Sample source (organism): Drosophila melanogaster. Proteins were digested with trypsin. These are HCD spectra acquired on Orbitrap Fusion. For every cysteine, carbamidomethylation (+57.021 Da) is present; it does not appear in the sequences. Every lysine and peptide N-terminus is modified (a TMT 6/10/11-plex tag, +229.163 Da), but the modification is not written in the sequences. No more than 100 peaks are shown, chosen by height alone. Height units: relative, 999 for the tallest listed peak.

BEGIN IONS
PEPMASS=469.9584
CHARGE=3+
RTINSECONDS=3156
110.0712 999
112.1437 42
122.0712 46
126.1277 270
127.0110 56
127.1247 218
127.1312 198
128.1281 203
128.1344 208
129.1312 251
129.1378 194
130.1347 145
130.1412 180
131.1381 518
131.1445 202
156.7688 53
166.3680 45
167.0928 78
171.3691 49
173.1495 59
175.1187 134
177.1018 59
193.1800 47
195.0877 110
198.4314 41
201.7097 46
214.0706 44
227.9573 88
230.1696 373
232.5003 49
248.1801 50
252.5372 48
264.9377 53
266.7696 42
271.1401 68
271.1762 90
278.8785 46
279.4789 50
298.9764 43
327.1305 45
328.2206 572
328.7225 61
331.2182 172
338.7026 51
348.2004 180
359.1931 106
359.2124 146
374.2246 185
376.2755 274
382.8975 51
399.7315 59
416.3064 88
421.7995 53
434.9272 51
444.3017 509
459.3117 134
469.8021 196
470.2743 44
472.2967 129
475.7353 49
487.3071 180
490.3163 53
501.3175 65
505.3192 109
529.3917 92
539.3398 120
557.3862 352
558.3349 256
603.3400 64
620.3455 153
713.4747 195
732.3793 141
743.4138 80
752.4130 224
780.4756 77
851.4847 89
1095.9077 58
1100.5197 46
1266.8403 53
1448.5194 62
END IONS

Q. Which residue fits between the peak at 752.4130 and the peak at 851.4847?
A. The peaks are 99.0717 apart, matching valine (V) with residue mass 99.0684.

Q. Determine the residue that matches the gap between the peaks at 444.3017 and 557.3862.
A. They sit 113.0845 apart, and that matches leucine or isoleucine (L/I) (residue mass 113.0841).

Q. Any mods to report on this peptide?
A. The answer is no.

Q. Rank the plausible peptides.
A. TLIVGHGNVIR (near certain, 99%)

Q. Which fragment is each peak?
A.
110.0712	immonium H
126.1277	reporter ion
127.1247	reporter ion
127.1312	reporter ion
128.1281	reporter ion
128.1344	reporter ion
129.1312	reporter ion
129.1378	reporter ion
130.1347	reporter ion
130.1412	reporter ion
131.1381	reporter ion
131.1445	reporter ion
167.0928	int. GH-CO
175.1187	y1
195.0877	int. GH
230.1696	whole tag
271.1401	int. GNV
271.1762	y2-NH3
331.2182	b1
348.2004	y6²⁺
416.3064	a2
444.3017	b2
501.3175	y4
529.3917	a3
557.3862	b3
558.3349	y5
713.4747	b5
752.4130	y7
851.4847	y8